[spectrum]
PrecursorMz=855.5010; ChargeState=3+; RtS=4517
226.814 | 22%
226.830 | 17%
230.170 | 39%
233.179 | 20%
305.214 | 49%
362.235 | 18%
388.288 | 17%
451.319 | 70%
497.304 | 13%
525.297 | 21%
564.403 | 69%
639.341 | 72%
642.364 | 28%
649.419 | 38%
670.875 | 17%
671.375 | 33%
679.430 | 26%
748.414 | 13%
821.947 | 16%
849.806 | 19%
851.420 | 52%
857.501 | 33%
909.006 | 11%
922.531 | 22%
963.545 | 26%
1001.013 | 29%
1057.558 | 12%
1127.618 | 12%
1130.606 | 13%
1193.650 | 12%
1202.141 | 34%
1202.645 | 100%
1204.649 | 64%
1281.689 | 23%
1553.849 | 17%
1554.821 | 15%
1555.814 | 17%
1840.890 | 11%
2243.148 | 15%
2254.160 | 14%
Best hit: [TMTpro]-VVNATADK[TMTpro]DFFVPTK[TMTpro], 60%; else something unlisted, 40%
Precursor neutral mass: 2563.481 Da
Peak annotations:
451.319,y1
649.419,y3
909.006,b11++
305.214,tag ion

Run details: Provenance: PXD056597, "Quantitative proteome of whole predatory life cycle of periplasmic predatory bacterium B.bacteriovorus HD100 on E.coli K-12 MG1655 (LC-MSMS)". The specimen is from Bdellovibrio bacteriovorus HD100. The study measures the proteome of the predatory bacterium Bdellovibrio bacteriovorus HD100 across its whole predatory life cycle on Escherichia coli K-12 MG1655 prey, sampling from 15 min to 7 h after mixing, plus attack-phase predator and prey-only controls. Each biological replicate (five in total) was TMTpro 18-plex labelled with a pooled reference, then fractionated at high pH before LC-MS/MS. Recorded for this sample: strain: HD100 and K-12 MG1655; material: cell pellet; genotype: wild type; medium: Ca/HEPES buffer. The protein sample was treated with trypsin for digestion. The instrument in this experiment was Orbitrap Fusion Lumos.